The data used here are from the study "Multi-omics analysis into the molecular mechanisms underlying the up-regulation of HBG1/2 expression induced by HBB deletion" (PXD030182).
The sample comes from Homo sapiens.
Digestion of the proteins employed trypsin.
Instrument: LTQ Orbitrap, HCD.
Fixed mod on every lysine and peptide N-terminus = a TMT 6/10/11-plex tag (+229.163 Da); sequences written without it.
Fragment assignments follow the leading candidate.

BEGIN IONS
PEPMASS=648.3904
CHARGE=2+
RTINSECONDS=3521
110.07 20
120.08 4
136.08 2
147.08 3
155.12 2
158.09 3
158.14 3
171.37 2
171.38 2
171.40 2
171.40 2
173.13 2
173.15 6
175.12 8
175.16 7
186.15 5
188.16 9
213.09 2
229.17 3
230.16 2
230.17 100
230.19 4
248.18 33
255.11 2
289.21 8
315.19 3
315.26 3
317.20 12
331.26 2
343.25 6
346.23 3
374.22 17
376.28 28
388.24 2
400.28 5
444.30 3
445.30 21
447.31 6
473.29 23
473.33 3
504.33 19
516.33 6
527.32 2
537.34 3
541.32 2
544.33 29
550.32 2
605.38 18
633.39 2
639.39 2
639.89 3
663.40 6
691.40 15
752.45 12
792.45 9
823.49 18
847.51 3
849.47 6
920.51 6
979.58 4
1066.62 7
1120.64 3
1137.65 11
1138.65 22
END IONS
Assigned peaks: 376.28 [y1], 447.31 [y2], 504.33 [y3], 605.38 [y4], 752.45 [y5], 823.49 [y6], 979.58 [y8], 317.20 [b1], 374.22 [b2], 473.29 [b3], 544.33 [b4], 691.40 [b5], 792.45 [b6], 849.47 [b7], 920.51 [b8], 289.21 [a1], 346.23 [a2], 445.30 [a3], 516.33 [a4], 663.40 [a5], 639.39 [precursor-H2O 2+], 120.08 [immonium F], 230.17 [cleaved tag], 639.89 [precursor-H2O 2+ isotope]
Rank 1: SGVAFTGAK (prob. 99%)
Chemical formula: C53[13C]8H100N12[15N]2O16
Monoisotopic mass: 1294.7651 Da
Precursor mass error: +0.9 ppm
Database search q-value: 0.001
From protein: Thymidylate kinase (DTYMK, P23919)
Cleavage: one end was not made by the enzyme
Residues whose order the peaks leave open: none